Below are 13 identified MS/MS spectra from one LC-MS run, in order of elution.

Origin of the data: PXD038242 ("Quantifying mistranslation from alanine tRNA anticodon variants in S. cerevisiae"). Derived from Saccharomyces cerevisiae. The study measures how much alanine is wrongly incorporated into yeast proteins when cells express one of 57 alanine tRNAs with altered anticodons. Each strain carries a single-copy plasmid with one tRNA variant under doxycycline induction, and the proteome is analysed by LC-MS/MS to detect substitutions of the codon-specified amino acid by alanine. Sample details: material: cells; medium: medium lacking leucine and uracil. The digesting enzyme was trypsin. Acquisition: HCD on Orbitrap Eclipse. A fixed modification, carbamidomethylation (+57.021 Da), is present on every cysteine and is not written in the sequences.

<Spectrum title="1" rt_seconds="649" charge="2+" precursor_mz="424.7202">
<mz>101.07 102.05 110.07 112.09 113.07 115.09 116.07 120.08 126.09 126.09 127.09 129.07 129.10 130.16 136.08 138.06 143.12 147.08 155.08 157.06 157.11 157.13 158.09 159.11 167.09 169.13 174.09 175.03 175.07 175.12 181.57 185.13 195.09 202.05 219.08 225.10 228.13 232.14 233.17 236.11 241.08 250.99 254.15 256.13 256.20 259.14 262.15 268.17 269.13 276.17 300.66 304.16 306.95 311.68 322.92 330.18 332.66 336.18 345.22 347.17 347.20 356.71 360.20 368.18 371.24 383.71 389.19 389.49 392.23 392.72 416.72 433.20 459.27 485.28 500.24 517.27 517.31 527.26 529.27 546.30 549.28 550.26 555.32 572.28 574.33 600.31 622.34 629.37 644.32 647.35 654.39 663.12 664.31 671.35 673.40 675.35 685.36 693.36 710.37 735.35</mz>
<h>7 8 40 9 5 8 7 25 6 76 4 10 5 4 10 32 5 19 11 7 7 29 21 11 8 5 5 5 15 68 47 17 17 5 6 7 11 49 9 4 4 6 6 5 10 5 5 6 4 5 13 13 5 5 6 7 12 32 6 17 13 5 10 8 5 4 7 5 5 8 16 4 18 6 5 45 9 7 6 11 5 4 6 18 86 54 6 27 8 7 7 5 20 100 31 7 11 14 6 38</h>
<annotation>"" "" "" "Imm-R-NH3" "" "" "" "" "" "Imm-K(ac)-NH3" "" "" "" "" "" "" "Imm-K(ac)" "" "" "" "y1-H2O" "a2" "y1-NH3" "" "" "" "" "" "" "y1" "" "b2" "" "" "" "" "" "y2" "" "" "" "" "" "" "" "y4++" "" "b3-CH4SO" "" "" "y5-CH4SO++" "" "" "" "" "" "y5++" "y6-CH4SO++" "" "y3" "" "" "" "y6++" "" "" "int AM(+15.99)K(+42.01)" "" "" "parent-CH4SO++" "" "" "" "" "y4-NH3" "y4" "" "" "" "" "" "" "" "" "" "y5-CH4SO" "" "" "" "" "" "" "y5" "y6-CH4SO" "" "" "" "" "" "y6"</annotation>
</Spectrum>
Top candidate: IAM(+15.99)K(+42.01)DGR
How sure: very high, 99%
PTMs: oxidation on M3 and acetylation on K4
Chemical formula: C34H61N11O12S
Theoretical neutral mass: 847.4222 Da
Error: +4.3 ppm
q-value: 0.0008
Source protein: Ribosome biogenesis protein ENP2 (ENP2, P48234)

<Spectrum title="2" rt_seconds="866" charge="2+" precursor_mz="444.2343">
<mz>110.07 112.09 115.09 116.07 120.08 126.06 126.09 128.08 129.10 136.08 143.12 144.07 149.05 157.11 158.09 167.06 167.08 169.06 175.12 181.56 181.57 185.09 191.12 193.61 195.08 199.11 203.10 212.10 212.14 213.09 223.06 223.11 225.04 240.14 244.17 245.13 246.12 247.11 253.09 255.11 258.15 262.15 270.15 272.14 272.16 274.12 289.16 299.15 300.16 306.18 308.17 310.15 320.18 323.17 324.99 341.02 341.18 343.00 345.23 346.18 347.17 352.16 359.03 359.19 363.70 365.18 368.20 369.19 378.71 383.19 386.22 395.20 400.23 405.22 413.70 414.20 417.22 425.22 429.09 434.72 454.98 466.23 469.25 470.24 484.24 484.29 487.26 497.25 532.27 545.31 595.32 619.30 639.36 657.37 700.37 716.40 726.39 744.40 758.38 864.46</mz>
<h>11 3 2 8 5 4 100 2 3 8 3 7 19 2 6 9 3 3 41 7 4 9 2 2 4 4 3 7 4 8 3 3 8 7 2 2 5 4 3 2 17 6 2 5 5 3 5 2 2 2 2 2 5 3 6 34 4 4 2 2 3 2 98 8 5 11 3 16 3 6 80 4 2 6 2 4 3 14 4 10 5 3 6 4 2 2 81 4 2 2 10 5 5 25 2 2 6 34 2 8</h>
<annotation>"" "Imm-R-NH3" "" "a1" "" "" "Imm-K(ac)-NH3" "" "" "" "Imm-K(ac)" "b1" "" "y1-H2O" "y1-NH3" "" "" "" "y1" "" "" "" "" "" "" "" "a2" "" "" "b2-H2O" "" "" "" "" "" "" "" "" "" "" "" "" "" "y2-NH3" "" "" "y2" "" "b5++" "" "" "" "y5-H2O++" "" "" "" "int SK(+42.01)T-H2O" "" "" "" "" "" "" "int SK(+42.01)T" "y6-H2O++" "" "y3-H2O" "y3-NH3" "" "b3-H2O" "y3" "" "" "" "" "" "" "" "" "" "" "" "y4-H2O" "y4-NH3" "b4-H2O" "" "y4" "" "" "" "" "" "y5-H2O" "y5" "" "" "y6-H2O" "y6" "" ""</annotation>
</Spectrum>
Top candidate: (+42.01)-TSK(+42.01)TPNR
How sure: very high, 99%
PTMs: acetylation on the N-terminus and acetylation on K3
Chemical formula: C36H62N12O14
Theoretical neutral mass: 886.4508 Da
Error: +3.6 ppm
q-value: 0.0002
Source protein: Aminopeptidase (APE2, A6ZZG6)

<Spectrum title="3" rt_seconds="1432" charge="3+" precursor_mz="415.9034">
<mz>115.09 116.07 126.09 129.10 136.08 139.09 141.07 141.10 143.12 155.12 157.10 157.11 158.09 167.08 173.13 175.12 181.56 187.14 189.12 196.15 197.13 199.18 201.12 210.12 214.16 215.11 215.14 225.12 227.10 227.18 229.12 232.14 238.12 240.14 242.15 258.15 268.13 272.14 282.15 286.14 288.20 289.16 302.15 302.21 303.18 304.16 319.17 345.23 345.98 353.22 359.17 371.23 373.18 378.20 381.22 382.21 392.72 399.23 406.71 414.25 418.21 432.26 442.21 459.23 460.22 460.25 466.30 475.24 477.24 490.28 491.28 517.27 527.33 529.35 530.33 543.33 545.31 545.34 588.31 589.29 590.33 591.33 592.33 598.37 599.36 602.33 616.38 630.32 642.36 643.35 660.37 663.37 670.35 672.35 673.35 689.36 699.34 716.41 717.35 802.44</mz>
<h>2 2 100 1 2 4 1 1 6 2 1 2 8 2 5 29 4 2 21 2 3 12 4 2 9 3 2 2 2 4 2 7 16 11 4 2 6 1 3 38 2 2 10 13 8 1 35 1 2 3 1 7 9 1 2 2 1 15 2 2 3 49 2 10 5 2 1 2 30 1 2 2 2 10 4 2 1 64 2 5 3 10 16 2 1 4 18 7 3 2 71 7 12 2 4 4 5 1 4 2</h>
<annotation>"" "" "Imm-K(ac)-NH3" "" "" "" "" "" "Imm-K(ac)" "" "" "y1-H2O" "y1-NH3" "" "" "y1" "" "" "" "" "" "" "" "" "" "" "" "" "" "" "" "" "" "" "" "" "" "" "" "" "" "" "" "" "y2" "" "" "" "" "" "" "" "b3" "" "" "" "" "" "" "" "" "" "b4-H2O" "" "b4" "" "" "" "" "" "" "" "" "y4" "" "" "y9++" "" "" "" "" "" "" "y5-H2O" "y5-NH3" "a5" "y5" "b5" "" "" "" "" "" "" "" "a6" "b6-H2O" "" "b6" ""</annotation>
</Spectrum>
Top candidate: RTDSK(+42.01)SILQR
How sure: high, 90%
PTMs: acetylation on K5
Chemical formula: C51H92N18O18
Theoretical neutral mass: 1244.6837 Da
Error: +3.7 ppm
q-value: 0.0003
Source protein: Valine/tyrosine/tryptophan amino-acid permease 1 (TAT1, P38085)

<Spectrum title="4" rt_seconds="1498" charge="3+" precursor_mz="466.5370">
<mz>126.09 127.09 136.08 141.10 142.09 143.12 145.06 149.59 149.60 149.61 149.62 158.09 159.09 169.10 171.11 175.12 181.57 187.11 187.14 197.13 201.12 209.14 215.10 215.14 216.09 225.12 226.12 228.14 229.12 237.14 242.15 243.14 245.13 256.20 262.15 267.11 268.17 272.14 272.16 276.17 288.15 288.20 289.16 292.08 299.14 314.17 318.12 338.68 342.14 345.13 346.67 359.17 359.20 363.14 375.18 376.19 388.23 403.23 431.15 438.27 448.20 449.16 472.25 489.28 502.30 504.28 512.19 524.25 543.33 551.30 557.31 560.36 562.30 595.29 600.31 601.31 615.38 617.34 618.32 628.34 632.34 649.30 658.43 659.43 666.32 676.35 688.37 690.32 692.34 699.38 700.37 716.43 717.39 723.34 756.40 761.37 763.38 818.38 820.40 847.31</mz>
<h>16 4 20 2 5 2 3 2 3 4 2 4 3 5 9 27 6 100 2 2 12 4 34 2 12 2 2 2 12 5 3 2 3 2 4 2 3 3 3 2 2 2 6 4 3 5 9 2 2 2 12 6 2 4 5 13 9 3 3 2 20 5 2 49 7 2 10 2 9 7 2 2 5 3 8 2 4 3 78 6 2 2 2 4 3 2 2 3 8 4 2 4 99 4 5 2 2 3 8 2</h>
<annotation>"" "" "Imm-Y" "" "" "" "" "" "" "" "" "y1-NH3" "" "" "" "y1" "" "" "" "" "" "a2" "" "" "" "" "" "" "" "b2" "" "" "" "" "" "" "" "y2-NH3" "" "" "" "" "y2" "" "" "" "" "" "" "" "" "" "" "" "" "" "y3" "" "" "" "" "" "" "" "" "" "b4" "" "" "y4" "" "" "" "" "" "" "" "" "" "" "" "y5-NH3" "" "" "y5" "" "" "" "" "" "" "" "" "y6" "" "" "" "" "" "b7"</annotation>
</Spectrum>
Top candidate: HVCDYGDYVNR
How sure: high, 90%
PTMs: only the fixed ones
Chemical formula: C59H84N18O20S
Theoretical neutral mass: 1396.5830 Da
Error: +4.4 ppm
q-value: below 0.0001
Source protein: tRNA:m(4)X modification enzyme TRM13 (TRM13, Q12383)
Another precursor seems to contribute: DVVEINSR (2+), giving 215.10 b2, 262.15 y2, 314.17 b3, 376.19 y3, 489.28 y4, 618.32 y5, 717.39 y6

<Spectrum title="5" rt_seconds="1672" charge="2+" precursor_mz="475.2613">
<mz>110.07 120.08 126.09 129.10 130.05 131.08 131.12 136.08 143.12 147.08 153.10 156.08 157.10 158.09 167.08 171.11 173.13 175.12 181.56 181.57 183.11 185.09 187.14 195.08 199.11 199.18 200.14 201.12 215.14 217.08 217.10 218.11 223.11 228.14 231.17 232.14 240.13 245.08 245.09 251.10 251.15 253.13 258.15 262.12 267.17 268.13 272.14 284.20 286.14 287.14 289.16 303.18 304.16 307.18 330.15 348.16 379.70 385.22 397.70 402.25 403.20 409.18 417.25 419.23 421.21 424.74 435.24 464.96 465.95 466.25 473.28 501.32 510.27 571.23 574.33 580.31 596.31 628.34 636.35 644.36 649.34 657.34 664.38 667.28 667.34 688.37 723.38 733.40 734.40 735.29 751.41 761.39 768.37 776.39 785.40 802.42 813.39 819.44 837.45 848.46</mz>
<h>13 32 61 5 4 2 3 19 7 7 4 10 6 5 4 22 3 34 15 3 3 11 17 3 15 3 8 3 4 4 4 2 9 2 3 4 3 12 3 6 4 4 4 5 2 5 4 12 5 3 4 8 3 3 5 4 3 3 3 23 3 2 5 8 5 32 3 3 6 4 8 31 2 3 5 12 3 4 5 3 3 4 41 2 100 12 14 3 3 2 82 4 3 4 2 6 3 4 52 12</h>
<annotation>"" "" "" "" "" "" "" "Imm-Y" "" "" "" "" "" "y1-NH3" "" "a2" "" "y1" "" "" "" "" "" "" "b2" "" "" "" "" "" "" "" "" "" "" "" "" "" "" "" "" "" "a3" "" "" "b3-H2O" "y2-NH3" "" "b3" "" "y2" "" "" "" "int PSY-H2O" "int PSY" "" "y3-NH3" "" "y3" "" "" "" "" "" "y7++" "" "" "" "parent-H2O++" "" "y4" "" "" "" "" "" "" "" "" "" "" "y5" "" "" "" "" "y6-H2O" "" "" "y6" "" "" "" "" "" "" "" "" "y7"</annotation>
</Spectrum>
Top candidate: TPSYVLNR
How sure: very high, 99%
PTMs: none
Chemical formula: C42H68N12O13
Theoretical neutral mass: 948.5029 Da
Error: +5.4 ppm
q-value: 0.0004
Source protein: Protein arginine N-methyltransferase HSL7 (HSL7, P38274)

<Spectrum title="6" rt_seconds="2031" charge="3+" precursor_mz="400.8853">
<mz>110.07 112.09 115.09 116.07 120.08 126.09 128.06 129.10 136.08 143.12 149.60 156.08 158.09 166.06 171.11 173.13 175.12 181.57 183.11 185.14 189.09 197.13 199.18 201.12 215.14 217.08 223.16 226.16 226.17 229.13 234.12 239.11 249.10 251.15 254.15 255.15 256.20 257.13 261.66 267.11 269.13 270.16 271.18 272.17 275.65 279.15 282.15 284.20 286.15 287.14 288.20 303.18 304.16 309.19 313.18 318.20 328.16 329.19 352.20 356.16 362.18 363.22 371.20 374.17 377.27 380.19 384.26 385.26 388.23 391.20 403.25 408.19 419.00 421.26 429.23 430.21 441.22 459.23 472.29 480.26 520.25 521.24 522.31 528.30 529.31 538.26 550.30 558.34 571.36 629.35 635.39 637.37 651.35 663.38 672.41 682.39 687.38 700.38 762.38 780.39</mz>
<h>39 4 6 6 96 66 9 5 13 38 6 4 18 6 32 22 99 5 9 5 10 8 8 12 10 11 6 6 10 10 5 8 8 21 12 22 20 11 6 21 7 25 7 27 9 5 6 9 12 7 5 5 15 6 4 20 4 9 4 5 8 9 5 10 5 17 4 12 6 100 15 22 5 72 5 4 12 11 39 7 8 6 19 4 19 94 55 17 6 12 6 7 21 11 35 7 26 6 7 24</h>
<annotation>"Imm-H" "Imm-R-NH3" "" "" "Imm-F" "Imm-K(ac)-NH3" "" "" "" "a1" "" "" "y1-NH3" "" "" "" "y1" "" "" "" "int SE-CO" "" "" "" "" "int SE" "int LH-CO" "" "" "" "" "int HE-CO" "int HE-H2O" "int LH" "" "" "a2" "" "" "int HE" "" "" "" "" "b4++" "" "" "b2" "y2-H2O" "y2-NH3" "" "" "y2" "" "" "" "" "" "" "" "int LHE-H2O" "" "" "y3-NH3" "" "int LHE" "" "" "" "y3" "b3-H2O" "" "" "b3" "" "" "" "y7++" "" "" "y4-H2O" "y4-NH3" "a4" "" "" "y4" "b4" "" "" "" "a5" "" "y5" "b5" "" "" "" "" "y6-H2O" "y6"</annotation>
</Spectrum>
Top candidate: K(+42.01)LHEIFSER
How sure: high, 95%
PTMs: acetylation on K1
Chemical formula: C54H85N15O16
Theoretical neutral mass: 1199.6299 Da
Error: +3.5 ppm
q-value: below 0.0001
Source protein: Uncharacterized protein YGR266W (YGR266W, P53326)

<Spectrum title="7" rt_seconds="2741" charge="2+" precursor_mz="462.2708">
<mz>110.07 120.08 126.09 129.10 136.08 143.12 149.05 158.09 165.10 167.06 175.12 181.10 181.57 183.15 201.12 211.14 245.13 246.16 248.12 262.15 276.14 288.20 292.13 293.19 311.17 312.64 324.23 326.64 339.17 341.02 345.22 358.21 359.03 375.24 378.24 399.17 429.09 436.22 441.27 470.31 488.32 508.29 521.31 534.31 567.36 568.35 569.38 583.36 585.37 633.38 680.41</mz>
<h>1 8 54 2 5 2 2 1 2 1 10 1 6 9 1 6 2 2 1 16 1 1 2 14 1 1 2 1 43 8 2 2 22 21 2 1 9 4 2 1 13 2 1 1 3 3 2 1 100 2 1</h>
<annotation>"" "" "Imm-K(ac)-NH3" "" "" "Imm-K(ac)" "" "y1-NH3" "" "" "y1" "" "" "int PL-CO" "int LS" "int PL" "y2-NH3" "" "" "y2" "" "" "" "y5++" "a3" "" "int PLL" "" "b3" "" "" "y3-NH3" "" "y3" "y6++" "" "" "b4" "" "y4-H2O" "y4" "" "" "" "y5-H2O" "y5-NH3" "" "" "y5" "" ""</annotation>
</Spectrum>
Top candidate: (-17.03)-QGK(+42.01)PLLSR
How sure: high, 85%
Also possible: (-17.03)-QGK(+42.01)PLISR (very low, 10%)
The sequence fits with Ile and with Leu.
PTMs: cyclisation to pyroglutamate on the N-terminus and acetylation on K3
Chemical formula: C41H70N12O12
Theoretical neutral mass: 922.5236 Da
Error: +3.7 ppm
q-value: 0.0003

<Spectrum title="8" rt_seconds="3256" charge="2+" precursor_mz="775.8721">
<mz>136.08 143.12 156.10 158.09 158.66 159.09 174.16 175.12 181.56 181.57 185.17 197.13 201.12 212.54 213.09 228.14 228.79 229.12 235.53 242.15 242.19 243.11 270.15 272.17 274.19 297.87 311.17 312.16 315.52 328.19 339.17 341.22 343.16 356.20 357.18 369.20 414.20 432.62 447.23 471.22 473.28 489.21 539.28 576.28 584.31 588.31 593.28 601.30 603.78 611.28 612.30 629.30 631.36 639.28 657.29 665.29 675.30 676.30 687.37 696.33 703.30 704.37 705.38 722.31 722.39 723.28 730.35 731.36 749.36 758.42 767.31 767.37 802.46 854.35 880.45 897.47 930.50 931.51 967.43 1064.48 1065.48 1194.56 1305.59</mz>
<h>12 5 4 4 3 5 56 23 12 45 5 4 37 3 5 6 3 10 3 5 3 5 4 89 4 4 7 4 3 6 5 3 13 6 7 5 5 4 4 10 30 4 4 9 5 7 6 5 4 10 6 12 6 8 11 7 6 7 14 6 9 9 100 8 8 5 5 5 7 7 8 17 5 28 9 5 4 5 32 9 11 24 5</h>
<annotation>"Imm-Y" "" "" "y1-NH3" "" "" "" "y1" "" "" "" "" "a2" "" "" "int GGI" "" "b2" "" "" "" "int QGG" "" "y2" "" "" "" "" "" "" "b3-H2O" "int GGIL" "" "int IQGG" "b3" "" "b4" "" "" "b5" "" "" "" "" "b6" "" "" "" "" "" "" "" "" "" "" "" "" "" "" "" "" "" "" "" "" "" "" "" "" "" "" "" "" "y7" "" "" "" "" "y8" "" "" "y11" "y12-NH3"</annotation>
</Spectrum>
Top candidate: DIQGGILSGCYDPR
How sure: very high, 99%
PTMs: only the fixed ones
Chemical formula: C65H103N19O23S
Theoretical neutral mass: 1549.7195 Da
Error: +6.5 ppm
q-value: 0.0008
Source protein: Uncharacterized protein YIL067C (YIL067C, P40514)

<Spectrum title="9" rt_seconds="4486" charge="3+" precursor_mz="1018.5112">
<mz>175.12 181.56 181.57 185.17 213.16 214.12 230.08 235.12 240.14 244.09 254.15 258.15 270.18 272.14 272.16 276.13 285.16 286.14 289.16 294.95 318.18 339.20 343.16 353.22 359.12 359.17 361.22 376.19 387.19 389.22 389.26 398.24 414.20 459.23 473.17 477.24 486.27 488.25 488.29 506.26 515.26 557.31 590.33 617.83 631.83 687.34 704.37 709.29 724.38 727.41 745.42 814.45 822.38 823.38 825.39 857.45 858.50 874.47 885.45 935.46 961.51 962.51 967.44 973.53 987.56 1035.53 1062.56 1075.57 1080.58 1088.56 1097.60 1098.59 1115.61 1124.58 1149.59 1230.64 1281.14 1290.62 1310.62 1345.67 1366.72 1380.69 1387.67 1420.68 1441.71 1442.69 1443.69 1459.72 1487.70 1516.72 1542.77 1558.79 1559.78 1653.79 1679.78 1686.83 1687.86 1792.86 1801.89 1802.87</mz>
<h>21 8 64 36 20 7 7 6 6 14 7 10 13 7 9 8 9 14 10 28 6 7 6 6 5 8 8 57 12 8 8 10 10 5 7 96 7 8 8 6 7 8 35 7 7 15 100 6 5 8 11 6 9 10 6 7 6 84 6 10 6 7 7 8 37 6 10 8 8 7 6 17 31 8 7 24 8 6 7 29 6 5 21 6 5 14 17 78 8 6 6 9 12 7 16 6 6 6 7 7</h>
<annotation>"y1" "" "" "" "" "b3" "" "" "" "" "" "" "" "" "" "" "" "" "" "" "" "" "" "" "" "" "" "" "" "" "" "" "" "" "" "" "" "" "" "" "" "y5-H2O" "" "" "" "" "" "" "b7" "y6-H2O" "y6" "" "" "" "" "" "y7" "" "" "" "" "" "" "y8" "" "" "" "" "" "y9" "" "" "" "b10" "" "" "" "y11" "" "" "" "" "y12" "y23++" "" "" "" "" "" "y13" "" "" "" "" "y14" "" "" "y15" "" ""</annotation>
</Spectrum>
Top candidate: VGGLPHYTIWHIYEPSDDDLK(+42.01)EIASR
How sure: high, 90%
PTMs: acetylation on K21
Chemical formula: C139H205N35O43
Theoretical neutral mass: 3052.4931 Da
Error: +6.1 ppm
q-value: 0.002
Source protein: Mannan polymerase I complex VAN1 subunit (VAN1, P23642)

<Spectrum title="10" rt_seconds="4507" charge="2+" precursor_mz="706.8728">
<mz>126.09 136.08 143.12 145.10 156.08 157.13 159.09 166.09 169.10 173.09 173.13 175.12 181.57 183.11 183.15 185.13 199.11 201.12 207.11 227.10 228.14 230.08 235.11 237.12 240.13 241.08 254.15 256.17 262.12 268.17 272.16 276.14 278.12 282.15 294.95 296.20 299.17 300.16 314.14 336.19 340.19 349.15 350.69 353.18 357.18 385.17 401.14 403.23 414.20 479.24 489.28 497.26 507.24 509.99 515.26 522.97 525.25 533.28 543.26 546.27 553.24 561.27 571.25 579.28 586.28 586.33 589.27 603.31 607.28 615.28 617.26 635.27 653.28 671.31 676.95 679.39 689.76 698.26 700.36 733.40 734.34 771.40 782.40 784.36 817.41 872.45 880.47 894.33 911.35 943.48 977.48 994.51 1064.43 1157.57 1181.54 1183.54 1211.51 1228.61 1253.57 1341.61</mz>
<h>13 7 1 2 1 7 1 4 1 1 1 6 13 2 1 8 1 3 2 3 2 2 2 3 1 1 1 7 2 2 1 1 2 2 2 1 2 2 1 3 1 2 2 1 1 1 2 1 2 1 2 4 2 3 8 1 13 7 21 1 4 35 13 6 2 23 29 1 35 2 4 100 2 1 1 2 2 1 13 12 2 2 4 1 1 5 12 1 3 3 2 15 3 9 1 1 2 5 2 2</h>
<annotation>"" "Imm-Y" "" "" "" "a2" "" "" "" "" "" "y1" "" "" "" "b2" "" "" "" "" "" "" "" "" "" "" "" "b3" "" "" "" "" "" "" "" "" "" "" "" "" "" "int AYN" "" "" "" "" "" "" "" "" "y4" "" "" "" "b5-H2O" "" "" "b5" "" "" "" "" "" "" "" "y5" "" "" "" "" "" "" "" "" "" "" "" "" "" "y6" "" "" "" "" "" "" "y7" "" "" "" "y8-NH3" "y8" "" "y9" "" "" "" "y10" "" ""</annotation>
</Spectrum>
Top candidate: ALAYNFFPSLNR
How sure: very high, 99%
PTMs: none
Chemical formula: C67H97N17O17
Theoretical neutral mass: 1411.7248 Da
Error: +4.4 ppm
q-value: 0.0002
Source protein: Lysophospholipase 3 (PLB3, Q08108)

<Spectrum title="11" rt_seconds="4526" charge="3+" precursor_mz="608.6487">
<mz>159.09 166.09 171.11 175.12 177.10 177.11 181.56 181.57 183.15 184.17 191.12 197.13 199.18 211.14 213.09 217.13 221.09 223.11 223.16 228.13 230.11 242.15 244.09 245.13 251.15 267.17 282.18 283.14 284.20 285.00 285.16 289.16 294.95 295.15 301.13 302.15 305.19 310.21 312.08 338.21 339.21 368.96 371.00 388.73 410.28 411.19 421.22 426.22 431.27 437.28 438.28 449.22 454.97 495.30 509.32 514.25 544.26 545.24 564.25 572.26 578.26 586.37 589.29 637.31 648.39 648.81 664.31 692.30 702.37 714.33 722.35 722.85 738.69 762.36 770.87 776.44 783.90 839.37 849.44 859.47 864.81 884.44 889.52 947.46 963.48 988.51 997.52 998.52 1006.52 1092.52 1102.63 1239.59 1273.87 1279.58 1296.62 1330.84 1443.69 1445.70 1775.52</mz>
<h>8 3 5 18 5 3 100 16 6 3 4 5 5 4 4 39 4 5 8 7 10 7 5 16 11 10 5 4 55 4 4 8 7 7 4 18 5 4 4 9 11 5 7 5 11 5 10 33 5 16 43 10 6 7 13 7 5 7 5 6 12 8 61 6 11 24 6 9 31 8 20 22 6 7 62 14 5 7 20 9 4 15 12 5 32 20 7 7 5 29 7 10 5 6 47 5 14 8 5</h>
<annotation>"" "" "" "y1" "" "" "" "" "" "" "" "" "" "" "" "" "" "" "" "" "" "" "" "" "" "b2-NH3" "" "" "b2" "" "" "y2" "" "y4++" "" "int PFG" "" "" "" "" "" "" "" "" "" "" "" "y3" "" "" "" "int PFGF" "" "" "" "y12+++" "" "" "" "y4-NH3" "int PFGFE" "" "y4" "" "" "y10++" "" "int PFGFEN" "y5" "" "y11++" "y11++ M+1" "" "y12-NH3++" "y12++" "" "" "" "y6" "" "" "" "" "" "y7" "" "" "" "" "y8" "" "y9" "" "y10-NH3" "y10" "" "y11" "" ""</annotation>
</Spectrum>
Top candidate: LK(+42.01)PFGFENFIYHNR
How sure: very high, 99%
PTMs: acetylation on K2
Chemical formula: C88H122N22O21
Theoretical neutral mass: 1822.9155 Da
Error: +4.8 ppm
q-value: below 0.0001
Source protein: Glyoxylate reductase 1 (GOR1, P53839)

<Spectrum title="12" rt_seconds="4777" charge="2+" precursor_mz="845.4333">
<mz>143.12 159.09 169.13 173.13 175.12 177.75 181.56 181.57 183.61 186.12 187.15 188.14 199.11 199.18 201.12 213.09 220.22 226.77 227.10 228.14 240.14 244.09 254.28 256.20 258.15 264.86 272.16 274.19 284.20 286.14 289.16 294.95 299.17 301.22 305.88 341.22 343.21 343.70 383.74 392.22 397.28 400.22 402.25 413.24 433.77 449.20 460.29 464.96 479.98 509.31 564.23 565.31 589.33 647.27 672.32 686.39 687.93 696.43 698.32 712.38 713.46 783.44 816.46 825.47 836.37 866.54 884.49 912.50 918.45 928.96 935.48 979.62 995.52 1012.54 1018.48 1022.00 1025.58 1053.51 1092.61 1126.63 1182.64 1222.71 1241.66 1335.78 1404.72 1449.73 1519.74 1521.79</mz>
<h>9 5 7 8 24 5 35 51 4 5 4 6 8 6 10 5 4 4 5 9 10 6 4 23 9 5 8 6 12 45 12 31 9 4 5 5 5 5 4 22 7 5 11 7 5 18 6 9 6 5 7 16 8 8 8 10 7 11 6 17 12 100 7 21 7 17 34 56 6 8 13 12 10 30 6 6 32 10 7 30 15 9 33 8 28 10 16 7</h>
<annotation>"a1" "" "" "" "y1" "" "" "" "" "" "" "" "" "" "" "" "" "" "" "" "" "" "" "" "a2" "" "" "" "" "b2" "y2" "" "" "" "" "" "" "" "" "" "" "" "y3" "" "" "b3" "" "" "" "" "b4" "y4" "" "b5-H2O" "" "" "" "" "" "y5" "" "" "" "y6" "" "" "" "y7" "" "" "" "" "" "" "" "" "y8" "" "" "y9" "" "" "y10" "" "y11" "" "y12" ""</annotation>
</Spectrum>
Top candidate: K(+42.01)DYDTLSLFYLNR
How sure: very high, 99%
PTMs: acetylation on K1
Chemical formula: C78H116N18O24
Theoretical neutral mass: 1688.8410 Da
Error: +6.5 ppm
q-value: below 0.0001

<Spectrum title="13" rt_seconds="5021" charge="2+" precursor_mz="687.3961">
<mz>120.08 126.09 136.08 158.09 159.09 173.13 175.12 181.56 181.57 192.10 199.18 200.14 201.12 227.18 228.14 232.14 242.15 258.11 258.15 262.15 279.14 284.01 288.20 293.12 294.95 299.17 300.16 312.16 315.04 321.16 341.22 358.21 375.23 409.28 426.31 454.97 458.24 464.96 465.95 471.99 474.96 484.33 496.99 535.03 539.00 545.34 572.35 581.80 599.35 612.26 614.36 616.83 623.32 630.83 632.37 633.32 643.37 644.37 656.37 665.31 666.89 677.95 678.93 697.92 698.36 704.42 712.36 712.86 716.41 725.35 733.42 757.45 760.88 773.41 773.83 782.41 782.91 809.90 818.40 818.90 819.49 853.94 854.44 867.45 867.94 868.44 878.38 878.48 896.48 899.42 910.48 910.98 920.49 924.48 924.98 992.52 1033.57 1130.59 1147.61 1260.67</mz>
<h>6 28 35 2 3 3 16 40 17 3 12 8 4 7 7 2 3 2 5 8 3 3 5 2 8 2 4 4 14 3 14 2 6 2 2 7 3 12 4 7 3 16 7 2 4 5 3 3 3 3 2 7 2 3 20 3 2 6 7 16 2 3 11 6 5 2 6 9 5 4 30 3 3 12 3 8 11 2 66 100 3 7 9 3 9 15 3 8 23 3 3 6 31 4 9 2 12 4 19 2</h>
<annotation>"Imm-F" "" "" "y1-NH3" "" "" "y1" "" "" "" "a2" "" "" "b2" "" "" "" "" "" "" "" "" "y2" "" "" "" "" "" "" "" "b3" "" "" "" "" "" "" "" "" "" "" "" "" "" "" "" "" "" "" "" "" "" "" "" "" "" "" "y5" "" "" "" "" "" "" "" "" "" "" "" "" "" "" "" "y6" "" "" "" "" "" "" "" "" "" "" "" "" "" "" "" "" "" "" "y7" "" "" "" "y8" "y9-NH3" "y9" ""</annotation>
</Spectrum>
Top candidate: LLNLFEQDILR
How sure: very high, 99%
PTMs: none
Chemical formula: C63H104N16O18
Theoretical neutral mass: 1372.7715 Da
Error: +4.5 ppm
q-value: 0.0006
Source protein: Ras GTPase-activating-like protein IQG1 (IQG1, Q12280)